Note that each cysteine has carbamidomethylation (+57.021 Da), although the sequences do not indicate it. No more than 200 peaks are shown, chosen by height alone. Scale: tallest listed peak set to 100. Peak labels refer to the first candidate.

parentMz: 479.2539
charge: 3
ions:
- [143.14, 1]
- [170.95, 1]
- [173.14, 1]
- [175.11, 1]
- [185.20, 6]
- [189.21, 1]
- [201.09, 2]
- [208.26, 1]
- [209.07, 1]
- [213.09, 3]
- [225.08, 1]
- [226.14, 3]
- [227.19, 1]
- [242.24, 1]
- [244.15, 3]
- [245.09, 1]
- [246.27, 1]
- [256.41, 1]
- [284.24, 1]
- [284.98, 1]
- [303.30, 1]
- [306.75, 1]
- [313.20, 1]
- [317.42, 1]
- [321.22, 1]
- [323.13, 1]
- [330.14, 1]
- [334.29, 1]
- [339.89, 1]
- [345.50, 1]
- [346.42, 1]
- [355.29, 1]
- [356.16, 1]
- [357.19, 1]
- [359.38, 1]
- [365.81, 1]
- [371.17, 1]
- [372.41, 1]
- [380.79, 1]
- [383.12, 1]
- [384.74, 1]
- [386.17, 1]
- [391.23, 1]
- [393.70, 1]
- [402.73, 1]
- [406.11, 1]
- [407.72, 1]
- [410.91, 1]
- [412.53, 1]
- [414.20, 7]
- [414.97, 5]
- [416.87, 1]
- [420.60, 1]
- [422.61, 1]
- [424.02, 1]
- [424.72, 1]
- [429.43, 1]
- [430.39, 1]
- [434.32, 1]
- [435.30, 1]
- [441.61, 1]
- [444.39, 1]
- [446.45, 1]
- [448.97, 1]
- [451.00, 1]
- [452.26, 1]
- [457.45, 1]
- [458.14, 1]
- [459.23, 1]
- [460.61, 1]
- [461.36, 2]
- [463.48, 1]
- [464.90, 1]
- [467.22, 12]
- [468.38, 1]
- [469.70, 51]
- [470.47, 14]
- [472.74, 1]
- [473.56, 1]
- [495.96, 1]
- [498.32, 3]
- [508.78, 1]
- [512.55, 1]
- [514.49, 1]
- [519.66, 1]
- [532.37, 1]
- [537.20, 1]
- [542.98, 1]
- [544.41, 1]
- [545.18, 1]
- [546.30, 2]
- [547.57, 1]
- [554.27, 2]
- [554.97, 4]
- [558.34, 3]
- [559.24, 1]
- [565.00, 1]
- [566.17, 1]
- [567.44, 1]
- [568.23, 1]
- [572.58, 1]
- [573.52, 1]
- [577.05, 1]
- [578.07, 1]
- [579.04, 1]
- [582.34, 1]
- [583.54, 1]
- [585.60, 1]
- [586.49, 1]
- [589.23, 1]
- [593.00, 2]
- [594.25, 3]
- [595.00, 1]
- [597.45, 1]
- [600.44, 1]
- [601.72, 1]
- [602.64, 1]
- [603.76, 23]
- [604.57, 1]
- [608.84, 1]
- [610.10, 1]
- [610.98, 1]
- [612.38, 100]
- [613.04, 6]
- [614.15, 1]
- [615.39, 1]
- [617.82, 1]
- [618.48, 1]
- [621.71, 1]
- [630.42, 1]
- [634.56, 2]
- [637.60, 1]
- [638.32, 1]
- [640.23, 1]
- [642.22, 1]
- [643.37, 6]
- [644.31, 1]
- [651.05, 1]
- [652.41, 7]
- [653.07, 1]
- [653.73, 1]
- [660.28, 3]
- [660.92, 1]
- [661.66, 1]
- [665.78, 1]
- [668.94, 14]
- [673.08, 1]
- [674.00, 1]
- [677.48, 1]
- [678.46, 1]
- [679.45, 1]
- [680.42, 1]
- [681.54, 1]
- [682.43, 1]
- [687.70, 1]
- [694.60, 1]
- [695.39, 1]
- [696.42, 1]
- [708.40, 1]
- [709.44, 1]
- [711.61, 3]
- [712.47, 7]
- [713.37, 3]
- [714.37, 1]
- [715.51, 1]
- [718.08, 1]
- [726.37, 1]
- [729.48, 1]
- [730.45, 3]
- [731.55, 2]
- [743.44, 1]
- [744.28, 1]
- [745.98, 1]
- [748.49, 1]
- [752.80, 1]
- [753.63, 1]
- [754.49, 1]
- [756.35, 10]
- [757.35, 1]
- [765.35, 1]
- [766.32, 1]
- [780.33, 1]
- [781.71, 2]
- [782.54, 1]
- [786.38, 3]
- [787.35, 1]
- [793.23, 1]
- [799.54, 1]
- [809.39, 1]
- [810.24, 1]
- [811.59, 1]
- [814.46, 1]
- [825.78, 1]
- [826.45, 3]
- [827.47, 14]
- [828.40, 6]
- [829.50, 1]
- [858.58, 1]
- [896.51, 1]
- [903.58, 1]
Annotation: a2 (185.20) | b2 (213.09) | y8++ (498.32) | y9++ (554.97) | b9++ (558.34) | y10-NH3++ or y10-H2O++ (603.76) | y10++ (612.38) | b11-H2O++ (643.37) | b11++ (652.41) | y11++ (668.94)
Best match: VIDLIRHMHSTN
Confidence: firm
Other candidates: none
Precursor mass error: -0.2 ppm; Share of listed intensity explained: 39%; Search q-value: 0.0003; Species: Oryza sativa

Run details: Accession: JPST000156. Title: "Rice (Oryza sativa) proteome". Sample organism: Oryza sativa. Shotgun proteogenomics of undifferentiated cultured rice cells to build a proteome database that maps peptides to the rice genome and finds novel gene features. Tryptic digests were analysed unfractionated or after strong cation exchange or isoelectric focusing fractionation. The sample: material: undifferentiated cultured cells; extract: tryptic digest. Peptides were generated by digestion with trypsin. Instrument = LTQ Orbitrap. Fragment masses are of low resolution, good to about 0.5 m/z.